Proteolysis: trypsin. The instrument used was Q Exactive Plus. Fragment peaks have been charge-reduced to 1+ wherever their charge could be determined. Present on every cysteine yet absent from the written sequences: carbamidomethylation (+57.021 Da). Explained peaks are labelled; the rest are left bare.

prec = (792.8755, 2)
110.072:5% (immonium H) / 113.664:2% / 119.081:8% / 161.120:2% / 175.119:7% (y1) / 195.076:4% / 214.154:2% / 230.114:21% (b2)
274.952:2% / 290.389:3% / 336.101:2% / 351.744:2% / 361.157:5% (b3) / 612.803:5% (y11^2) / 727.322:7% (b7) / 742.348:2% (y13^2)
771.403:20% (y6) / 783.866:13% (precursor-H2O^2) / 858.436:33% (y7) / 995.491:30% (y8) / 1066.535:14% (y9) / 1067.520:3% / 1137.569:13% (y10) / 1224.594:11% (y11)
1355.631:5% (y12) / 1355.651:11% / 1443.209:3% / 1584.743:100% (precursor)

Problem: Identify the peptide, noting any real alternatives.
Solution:
1) TQMSAAHSPEQIER [very strong, 99%]